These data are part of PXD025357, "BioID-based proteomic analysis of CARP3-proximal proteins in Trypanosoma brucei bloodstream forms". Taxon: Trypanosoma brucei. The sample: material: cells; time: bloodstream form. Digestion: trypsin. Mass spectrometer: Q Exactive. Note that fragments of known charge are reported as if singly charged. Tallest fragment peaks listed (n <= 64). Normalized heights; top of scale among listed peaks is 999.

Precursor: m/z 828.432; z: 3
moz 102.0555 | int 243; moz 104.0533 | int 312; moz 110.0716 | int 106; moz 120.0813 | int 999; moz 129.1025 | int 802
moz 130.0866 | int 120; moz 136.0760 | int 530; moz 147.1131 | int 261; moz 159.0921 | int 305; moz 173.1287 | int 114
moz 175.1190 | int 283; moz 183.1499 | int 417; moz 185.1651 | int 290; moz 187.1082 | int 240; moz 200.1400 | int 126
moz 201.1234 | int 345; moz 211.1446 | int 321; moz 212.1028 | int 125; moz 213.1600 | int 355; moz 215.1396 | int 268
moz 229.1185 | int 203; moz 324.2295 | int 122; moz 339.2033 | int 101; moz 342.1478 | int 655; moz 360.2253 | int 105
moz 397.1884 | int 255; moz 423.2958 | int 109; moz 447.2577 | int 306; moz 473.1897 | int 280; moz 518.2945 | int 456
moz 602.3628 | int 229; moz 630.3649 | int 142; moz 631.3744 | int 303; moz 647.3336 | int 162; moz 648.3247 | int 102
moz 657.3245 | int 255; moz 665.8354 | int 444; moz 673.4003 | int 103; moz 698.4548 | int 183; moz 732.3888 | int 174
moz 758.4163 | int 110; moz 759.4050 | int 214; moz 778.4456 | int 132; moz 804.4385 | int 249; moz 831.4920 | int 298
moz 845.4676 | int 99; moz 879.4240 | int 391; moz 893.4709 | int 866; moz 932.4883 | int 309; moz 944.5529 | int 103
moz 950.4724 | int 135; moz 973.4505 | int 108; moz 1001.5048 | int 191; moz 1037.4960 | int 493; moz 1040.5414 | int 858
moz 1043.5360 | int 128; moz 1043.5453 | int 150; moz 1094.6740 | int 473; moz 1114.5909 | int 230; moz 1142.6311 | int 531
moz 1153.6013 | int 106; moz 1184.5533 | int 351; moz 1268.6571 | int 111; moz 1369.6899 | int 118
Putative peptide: IPK(+57.02)YALEGNATDLFDFIASNVK (moderate)
Fragment matches: 102.06 Imm-E, 120.08 Imm-F, 129.10 y1-H2O, 130.09 y1-NH3, 136.08 Imm-Y, 147.11 y1, 183.15 a2, 211.14 b2, 360.23 y3, 447.26 y4, 518.29 y5, 602.36 a5, 630.36 b5, 631.37 y6, 657.32 b12-NH3 2+, 665.84 b12 2+, 759.41 internal PK(+57.02)YALE, 778.45 y7, 893.47 y8, 1040.54 y9, 1043.55 b9, 1114.59 b10, 1268.66 y11, 1369.69 y12